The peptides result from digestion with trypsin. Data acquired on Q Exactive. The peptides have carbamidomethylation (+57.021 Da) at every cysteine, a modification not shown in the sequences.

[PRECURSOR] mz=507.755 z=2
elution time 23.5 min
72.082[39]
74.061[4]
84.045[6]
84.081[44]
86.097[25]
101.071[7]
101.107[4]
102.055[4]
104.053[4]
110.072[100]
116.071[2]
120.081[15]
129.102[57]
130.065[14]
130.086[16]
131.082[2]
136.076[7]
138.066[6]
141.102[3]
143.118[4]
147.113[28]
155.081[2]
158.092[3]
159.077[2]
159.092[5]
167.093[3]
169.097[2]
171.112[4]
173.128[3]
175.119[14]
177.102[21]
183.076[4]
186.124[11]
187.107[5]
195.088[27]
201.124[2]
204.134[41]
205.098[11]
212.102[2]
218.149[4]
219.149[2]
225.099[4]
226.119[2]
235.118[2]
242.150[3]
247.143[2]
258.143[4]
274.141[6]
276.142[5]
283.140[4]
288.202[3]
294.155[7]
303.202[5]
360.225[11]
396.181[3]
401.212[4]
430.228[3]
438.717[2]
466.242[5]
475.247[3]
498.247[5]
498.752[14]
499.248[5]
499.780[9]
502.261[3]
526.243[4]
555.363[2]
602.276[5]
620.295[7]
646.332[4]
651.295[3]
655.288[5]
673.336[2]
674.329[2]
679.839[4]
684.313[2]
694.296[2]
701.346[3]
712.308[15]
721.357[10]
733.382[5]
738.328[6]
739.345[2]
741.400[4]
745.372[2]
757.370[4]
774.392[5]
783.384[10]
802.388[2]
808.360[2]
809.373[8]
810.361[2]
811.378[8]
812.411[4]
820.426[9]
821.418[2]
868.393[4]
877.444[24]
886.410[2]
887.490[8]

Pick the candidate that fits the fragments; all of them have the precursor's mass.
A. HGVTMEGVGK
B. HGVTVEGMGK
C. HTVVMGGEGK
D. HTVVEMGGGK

It is A, HGVTMEGVGK. A count of matched b and y ions gives 14 for A, 10 for B, 5 for C and 5 for D.

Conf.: 99%
Peak annotations: 72.082: imm V; 74.061: imm T; 84.045: imm E-H2O; 84.081: imm K-NH3; 101.107: imm K; 102.055: imm E; 104.053: imm M; 110.072: imm H; 129.102: y1-H2O; 130.086: y1-NH3; 147.113: y1; 167.093: a2; 173.128: internal VT-CO; 186.124: y2-H2O; 187.107: y2-NH3; 195.088: b2; 201.124: internal VT; 204.134: y2; 258.143: internal GVT; 276.142: b3-H2O; 294.155: b3; 303.202: y3; 360.225: y4; 430.228: y9-H2O++; 498.247: a5; 498.752: prec-H2O++; 499.248: prec-NH3++; 526.243: b5; 655.288: b6; 684.313: a7; 694.296: b7-H2O; 712.308: b7; 721.357: y7; 783.384: a8; 811.378: b8; 820.426: y8; 868.393: b9; 877.444: y9